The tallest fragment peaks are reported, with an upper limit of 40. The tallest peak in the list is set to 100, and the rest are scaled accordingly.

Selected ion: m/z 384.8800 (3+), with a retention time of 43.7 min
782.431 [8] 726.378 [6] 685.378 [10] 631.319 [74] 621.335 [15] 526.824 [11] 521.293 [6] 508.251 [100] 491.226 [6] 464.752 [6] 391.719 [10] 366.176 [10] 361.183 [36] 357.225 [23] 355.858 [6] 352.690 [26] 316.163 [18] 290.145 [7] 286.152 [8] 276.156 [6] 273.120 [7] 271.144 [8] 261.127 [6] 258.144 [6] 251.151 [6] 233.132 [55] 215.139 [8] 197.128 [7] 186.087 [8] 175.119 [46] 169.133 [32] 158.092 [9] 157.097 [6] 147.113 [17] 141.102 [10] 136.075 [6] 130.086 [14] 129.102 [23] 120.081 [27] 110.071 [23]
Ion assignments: 147.113 [y1 +K], 276.156 [y2 +E], 251.151 [b2 +LH], 366.176 [b3 +D], 129.102 [y1-H2O], 130.086 [y1-NH3], 258.144 [y2-H2O], 110.071 [H immonium]
Candidate peptides:
#1 LHDIPTTVEK, 0.90
Modified residues: none
Elemental formula: C51H85N13O17
Monoisotopic mass: 1151.6186 Da
Protein match: Orotidine 5'-phosphate decarboxylase (pyrF, A0A857DK19)
Residues: 68-77

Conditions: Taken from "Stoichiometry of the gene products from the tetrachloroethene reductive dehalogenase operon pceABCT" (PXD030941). The sample material stems from Dehalobacter restrictus. The peptides come from proteins digested with trypsin. Acquisition details: instrument Orbitrap Exploris 480, fragmentation HCD.